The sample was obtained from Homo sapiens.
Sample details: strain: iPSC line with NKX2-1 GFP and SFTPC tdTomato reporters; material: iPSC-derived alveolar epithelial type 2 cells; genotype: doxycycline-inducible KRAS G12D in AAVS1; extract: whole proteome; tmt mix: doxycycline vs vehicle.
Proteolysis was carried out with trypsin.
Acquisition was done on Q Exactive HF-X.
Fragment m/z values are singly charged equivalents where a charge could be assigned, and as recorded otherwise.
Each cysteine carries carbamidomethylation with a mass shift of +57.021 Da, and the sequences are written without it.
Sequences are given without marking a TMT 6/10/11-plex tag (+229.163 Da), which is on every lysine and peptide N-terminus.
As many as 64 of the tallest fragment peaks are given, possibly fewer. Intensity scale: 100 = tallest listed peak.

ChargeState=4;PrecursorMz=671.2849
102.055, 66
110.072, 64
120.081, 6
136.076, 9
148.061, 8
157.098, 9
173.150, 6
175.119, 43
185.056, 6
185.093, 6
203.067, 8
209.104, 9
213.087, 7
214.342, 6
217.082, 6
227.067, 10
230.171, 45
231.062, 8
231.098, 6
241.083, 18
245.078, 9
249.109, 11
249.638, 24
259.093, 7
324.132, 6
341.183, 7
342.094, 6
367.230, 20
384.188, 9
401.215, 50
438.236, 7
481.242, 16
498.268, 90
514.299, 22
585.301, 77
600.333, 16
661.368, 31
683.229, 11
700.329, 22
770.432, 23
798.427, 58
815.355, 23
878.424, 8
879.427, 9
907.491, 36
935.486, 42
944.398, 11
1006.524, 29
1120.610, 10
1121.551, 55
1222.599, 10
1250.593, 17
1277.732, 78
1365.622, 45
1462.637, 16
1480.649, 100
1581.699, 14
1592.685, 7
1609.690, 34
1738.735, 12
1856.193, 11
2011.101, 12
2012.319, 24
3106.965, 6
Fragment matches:
175.119: y1
401.215: y3
498.268: y4
249.638: y4²⁺
585.301: y5
700.329: y6
815.355: y7
944.398: y8
367.230: b1
514.299: b2
661.368: b3
798.427: b4
935.486: b5
1006.524: b6
1121.551: b7
1250.593: b8
1365.622: b9
1480.649: b10
1609.690: b11
1738.735: b12
384.188: y3-NH3
481.242: y4-NH3
1462.637: b10-H2O
770.432: a4
907.491: a5
1222.599: a8
1581.699: a11
157.098: internal-SP-CO
185.056: internal-DS-H2O
185.093: internal-SP
203.067: internal-DS
209.104: internal-HA
217.082: internal-DE-CO
227.067: internal-DE-H2O
231.062: internal-DD
231.098: internal-EE-CO
241.083: internal-EE-H2O
245.078: internal-DE
259.093: internal-EE
324.132: internal-HAD
102.055: immonium E
110.072: immonium H
120.081: immonium F
230.171: whole tag
Potential peptides:
* HFFHHADEDDEEEDDSPPER (prob. 99%)
Modifications: only the fixed ones
Molecular formula: C111[13C]4H157N30[15N]O44
Precursor error: -0.0 ppm
Bonds covered: 18 of 19
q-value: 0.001
Neutral mass: 2681.110 Da